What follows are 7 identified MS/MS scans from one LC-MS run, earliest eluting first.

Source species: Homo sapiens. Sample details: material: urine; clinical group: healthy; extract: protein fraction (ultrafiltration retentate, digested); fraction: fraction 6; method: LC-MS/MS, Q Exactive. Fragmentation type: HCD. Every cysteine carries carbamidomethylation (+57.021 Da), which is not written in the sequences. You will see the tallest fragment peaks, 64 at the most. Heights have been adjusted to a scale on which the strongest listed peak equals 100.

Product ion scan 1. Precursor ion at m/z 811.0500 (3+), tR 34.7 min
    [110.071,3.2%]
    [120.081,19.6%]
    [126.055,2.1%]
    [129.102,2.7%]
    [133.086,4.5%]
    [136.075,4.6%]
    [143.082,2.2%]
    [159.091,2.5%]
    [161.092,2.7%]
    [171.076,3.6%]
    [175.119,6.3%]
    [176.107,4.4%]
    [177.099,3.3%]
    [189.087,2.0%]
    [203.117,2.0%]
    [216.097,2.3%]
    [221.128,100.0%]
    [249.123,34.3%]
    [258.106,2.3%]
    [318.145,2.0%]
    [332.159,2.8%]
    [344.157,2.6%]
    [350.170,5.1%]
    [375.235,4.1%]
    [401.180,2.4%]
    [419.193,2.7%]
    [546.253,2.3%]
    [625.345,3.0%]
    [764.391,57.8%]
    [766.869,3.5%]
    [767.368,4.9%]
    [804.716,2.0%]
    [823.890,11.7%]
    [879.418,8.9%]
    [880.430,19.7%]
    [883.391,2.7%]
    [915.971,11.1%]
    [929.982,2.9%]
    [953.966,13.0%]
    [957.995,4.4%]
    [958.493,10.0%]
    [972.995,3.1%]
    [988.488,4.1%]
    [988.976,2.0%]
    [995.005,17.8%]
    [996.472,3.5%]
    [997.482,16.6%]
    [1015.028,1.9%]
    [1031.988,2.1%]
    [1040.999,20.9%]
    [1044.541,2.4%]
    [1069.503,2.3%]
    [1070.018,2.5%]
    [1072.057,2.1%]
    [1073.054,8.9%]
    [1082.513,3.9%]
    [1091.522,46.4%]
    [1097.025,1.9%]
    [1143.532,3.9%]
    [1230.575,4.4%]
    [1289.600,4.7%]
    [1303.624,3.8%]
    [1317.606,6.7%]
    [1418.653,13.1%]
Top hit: TFTSSFLNSRPTPDDPYEVTR as its M+1 isotope 90%
Calculated monoisotopic mass: 2429.1499 Da | Organism: Homo sapiens
Assigned peaks:
  175.119 y1 +R
  375.235 y3 +VT
  764.391 y6 +PYE
  879.418 y7 +D
  546.253 y9(2+) +PD
  1289.600 y11 +PT
  766.869 y13(2+) +SR
  823.890 y14(2+) +N
  880.430 y15(2+) +L
  953.966 y16(2+) +F
  997.482 y17(2+) +S
  1040.999 y18(2+) +S
  249.123 b2 +TF
  350.170 b3 +T
  988.976 y17-NH3(2+)
  1031.988 y18-H2O(2+)
  1082.513 y19-H2O(2+)
  332.159 b3-H2O
  419.193 b4-H2O
  767.368 b14-H2O(2+)
  221.128 a2
  804.716 parent-H2O(3+)
  161.092 internal-TS-CO
  171.076 internal-TS-H2O
  189.087 internal-TS
  120.081 immonium F
  136.075 immonium Y

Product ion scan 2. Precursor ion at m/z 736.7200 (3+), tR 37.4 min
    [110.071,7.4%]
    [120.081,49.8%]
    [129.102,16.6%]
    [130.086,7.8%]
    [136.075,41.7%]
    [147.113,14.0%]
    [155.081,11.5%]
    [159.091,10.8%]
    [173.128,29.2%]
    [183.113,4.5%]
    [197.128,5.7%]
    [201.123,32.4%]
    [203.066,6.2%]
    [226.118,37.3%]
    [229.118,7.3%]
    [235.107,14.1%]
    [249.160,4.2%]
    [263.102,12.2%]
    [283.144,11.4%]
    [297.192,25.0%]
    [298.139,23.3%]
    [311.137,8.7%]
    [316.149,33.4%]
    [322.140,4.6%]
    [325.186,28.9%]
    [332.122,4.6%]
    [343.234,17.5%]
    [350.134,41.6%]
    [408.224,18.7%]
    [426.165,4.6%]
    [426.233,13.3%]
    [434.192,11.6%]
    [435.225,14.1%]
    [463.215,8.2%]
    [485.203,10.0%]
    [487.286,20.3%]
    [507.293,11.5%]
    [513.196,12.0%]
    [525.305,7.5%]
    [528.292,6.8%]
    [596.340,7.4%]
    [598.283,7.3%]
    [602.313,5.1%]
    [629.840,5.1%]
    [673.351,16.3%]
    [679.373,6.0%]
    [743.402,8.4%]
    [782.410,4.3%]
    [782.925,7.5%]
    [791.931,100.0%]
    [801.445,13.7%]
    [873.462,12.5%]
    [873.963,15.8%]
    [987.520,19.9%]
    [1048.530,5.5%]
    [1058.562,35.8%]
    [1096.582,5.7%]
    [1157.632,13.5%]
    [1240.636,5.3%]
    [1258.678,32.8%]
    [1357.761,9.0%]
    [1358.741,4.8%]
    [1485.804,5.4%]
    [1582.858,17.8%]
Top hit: ISDFYPGAVTVAWKADGSPVK 99%
Calculated monoisotopic mass: 2207.1263 Da | Mass error: +5.4 ppm
Assigned peaks:
  147.113 y1 +K
  343.234 y3 +PV
  487.286 y5 +GS
  602.313 y6 +D
  673.351 y7 +A
  801.445 y8 +K
  987.520 y9 +W
  1058.562 y10 +A
  1157.632 y11 +V
  1258.678 y12 +T
  629.840 y12(2+)
  679.373 y13(2+) +V
  1485.804 y15 +GA
  743.402 y15(2+)
  1582.858 y16 +P
  791.931 y16(2+)
  873.462 y17(2+) +Y
  201.123 b2 +IS
  316.149 b3 +D
  463.215 b4 +F
  129.102 y1-H2O
  130.086 y1-NH3
  782.925 y16-H2O(2+)
  183.113 b2-H2O
  298.139 b3-H2O
  173.128 a2
  435.225 a4
  155.081 internal-PG
  197.128 internal-PV
  203.066 internal-SD
  226.118 internal-PGA
  235.107 internal-DF-CO
  263.102 internal-DF
  283.144 internal-FY-CO
  311.137 internal-FY
  325.186 internal-PGAV
  332.122 internal-SDF-H2O
  350.134 internal-SDF
  426.165 internal-DFY
  426.233 internal-PGAVT
  513.196 internal-SDFY
  525.305 internal-PGAVTV
  120.081 immonium F
  136.075 immonium Y
  159.091 immonium W
  873.963 y17(2+) 13C

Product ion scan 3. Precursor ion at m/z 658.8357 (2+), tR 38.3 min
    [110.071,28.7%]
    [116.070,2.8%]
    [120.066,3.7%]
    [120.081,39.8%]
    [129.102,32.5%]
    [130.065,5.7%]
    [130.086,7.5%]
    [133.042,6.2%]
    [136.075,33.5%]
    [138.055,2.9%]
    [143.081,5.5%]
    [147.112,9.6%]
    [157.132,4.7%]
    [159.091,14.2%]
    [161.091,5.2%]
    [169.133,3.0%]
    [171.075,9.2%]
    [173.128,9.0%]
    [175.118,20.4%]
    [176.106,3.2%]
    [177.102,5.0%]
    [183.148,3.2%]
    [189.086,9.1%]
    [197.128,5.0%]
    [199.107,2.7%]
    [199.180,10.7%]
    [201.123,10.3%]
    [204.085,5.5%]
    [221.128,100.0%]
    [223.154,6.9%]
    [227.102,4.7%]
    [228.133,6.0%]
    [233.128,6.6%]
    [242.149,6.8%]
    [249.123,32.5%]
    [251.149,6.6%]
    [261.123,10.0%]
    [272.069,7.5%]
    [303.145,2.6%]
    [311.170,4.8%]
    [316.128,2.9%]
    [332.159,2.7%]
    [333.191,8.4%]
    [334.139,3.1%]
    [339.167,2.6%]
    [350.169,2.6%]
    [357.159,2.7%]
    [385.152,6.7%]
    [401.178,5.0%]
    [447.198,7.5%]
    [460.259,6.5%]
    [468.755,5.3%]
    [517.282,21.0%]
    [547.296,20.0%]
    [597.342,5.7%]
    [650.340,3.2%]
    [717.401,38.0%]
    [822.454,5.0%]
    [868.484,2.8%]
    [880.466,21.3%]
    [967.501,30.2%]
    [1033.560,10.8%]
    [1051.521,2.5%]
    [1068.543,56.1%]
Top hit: TFTSYGISWVR 99%
Calculated monoisotopic mass: 1315.6561 Da | Mass error: +0.6 ppm | Organism: Homo sapiens
Assigned peaks:
  175.118 y1 +R
  547.296 y4 +SWV
  717.401 y6 +GI
  880.466 y7 +Y
  967.501 y8 +S
  1068.543 y9 +T
  249.123 b2 +TF
  350.169 b3 +T
  1051.521 y9-NH3
  332.159 b3-H2O
  221.128 a2
  161.091 internal-TS-CO
  171.075 internal-TS-H2O
  173.128 internal-IS-CO
  189.086 internal-TS
  201.123 internal-IS
  120.081 immonium F
  136.075 immonium Y
  159.091 immonium W

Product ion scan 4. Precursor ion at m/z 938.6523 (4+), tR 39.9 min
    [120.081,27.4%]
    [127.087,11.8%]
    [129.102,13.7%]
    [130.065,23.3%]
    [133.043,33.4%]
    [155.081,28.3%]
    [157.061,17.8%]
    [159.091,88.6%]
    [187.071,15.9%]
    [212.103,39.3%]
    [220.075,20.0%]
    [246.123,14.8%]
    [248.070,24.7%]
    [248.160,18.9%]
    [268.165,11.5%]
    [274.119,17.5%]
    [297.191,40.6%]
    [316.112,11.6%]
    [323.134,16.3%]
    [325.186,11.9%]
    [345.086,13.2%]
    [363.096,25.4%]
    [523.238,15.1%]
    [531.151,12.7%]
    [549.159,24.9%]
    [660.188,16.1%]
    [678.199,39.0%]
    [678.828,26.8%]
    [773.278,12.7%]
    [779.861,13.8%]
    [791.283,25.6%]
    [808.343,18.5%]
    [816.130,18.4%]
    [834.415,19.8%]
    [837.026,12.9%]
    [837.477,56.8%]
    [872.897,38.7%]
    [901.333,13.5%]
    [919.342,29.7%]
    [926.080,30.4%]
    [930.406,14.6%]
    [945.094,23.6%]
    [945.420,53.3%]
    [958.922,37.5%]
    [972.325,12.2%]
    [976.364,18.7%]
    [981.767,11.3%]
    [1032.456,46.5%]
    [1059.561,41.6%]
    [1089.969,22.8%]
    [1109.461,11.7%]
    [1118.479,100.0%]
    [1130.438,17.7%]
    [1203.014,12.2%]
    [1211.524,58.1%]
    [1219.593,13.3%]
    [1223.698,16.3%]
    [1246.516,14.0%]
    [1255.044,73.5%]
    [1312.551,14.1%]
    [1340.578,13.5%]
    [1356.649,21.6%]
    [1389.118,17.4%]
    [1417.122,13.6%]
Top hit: CSDGEELQGPGLSWGDFGDWSDHCPKGACGLQTK 99%
Calculated monoisotopic mass: 3750.5773 Da | Mass error: +0.7 ppm | Organism: Homo sapiens
Assigned peaks:
  248.160 y2 +TK
  834.415 y8
  1059.561 y10 +PK
  1219.593 y11 +C
  1356.649 y12 +H
  678.828 y12(2+)
  779.861 y14(2+) +SD
  872.897 y15(2+) +W
  930.406 y16(2+) +D
  958.922 y17(2+) +G
  1032.456 y18(2+) +F
  1089.969 y19(2+) +D
  1118.479 y20(2+) +G
  1211.524 y21(2+) +W
  1255.044 y22(2+) +S
  837.026 y22(3+)
  926.080 y25(3+) +PGL
  1417.122 y26(2+) +G
  945.094 y26(3+)
  248.070 b2 +CS
  363.096 b3 +D
  549.159 b5 +GE
  678.199 b6 +E
  791.283 b7 +L
  919.342 b8 +Q
  976.364 b9 +G
  1130.438 b11 +PG
  129.102 y1-H2O
  1203.014 y21-NH3(2+)
  1246.516 y22-NH3(2+)
  345.086 b3-H2O
  531.151 b5-H2O
  660.188 b6-H2O
  773.278 b7-H2O
  901.333 b8-H2O
  1312.551 b13-H2O
  133.043 a1
  220.075 a2
  127.087 internal-GP-CO
  155.081 internal-GP
  187.071 internal-GE
  212.103 internal-GPG
  246.123 internal-SW-CO
  268.165 internal-PGL
  274.119 internal-SW
  316.112 internal-GEE
  325.186 internal-GPGL
  120.081 immonium F
  159.091 immonium W
  945.420 y26(3+) 13C

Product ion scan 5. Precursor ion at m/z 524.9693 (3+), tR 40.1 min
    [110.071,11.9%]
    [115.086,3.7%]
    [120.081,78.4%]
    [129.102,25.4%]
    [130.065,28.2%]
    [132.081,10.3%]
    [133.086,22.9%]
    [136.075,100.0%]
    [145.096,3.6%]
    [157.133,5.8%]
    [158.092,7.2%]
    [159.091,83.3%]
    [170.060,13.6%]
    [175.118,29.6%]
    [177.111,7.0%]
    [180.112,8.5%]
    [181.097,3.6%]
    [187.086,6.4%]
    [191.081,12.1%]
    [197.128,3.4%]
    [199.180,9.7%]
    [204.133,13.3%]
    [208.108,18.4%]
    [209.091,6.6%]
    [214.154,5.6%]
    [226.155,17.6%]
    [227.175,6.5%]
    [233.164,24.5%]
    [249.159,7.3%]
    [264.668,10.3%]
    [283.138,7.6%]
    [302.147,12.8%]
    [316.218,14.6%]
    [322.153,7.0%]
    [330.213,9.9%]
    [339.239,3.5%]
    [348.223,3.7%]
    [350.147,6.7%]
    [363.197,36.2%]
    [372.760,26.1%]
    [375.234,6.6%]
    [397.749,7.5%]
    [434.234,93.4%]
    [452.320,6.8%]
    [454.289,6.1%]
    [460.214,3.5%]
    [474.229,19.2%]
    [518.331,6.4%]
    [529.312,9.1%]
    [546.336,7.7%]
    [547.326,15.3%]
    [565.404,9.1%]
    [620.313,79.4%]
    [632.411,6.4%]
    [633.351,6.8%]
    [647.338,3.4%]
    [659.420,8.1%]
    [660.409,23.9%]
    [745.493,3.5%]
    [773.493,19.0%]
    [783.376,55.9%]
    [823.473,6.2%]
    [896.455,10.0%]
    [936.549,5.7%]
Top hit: QPPKLLIYWASTR 99%
Calculated monoisotopic mass: 1571.8824 Da | Mass error: +2.3 ppm | Organism: Homo sapiens
Assigned peaks:
  175.118 y1 +R
  363.197 y3 +ST
  434.234 y4 +A
  620.313 y5 +W
  783.376 y6 +Y
  896.455 y7 +I
  158.092 y1-NH3
  302.147 y5-NH3(2+)
  208.108 b2-H2O
  209.091 b2-NH3
  546.336 b5-H2O
  547.326 b5-NH3
  659.420 b6-H2O
  660.409 b6-NH3
  330.213 b6-H2O(2+)
  773.493 b7-NH3
  936.549 b8-NH3
  199.180 internal-LL-CO
  226.155 internal-PK
  227.175 internal-LL
  322.153 internal-YW-CO
  339.239 internal-PKL
  350.147 internal-YW
  452.320 internal-PKLL
  565.404 internal-PKLLI
  136.075 immonium Y
  159.091 immonium W

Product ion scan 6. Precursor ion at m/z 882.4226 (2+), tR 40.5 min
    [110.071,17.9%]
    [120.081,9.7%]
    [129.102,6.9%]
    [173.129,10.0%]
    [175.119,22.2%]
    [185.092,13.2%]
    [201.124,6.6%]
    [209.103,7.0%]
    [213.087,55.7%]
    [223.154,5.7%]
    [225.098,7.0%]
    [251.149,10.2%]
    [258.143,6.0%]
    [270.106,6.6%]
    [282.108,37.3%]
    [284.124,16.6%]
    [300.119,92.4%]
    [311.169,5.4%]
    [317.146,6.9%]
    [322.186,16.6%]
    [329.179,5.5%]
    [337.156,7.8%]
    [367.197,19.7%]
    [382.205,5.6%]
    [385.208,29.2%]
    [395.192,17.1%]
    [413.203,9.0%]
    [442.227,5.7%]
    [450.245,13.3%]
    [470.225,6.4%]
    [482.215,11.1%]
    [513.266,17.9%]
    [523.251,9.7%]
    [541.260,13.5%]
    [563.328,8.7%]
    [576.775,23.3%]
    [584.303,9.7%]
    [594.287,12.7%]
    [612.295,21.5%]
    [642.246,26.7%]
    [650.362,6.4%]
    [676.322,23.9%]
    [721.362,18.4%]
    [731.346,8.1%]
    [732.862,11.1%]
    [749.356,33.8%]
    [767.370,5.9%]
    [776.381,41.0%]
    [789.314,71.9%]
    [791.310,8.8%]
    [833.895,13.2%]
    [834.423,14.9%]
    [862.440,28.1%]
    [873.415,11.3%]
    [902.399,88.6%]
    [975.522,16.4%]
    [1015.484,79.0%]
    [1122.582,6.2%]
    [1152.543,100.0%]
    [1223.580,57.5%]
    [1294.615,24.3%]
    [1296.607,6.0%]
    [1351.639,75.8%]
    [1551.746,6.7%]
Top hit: PDSIGAAHLIFCCFR 99%
Calculated monoisotopic mass: 1762.8283 Da | Mass error: +1.3 ppm | Organism: Homo sapiens
Assigned peaks:
  175.119 y1 +R
  322.186 y2 +F
  482.215 y3 +C
  642.246 y4 +C
  789.314 y5 +F
  902.399 y6 +I
  1015.484 y7 +L
  1152.543 y8 +H
  576.775 y8(2+)
  1223.580 y9 +A
  1294.615 y10 +A
  1351.639 y11 +G
  676.322 y11(2+)
  732.862 y12(2+) +I
  1551.746 y13 +S
  776.381 y13(2+)
  833.895 y14(2+) +D
  213.087 b2 +PD
  300.119 b3 +S
  413.203 b4 +I
  470.225 b5 +G
  541.260 b6 +A
  612.295 b7 +A
  749.356 b8 +H
  862.440 b9 +L
  975.522 b10 +I
  1122.582 b11 +F
  767.370 y13-H2O(2+)
  282.108 b3-H2O
  395.192 b4-H2O
  523.251 b6-H2O
  594.287 b7-H2O
  731.346 b8-H2O
  185.092 a2
  385.208 a4
  442.227 a5
  513.266 a6
  584.303 a7
  721.362 a8
  873.415 parent-H2O(2+)
  173.129 internal-SI-CO
  201.124 internal-SI
  209.103 internal-AH
  223.154 internal-HL-CO
  251.149 internal-HL
  258.143 internal-SIG
  329.179 internal-SIGA
  110.071 immonium H
  120.081 immonium F

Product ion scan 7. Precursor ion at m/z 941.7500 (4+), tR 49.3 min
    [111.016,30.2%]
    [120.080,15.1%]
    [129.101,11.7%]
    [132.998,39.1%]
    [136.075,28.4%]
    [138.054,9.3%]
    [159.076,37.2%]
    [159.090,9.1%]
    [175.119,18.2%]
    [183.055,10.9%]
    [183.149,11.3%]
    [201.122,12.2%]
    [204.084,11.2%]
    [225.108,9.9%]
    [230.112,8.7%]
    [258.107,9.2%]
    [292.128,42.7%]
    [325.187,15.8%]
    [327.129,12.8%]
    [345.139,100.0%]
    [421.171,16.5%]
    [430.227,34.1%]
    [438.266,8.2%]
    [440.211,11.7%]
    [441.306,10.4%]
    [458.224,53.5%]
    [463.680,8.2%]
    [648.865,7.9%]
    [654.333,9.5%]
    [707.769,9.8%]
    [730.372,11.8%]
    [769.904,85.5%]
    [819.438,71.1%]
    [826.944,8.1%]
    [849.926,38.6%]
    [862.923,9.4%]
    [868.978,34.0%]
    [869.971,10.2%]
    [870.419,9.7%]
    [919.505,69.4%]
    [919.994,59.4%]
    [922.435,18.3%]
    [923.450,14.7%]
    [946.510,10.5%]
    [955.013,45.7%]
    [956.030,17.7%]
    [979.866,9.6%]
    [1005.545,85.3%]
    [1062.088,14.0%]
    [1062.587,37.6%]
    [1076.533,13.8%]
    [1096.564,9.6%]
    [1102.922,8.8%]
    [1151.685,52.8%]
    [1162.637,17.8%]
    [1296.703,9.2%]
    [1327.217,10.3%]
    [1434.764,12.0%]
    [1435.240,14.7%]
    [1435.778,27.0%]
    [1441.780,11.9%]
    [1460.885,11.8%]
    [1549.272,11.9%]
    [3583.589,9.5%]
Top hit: SAADIPIN(deam)ISETDLSLLTATVVPPSGREEPCLLKR 85%; alternatively SAADIPINISETDLSLLTATVVPPSGREEPCLLKR as its M+1 isotope 5%
Calculated monoisotopic mass: 3762.9714 Da | Mass error: -0.1 ppm | Organism: Homo sapiens
Assigned peaks under the best match:
  175.119 y1 +R
  1441.780 y12
  769.904 y13(2+) +P
  819.438 y14(2+) +V
  868.978 y15(2+) +V
  919.505 y16(2+) +T
  955.013 y17(2+) +A
  1005.545 y18(2+) +T
  1062.088 y19(2+) +L
  1434.764 y26(2+)
  1102.922 y30(3+)
  919.994 y34(4+)
  159.076 b2 +SA
  230.112 b3 +A
  345.139 b4 +D
  458.224 b5 +I
  946.510 y17-NH3(2+)
  327.129 b4-H2O
  440.211 b5-H2O
  430.227 a5
  201.122 internal-IS
  258.107 internal-AAD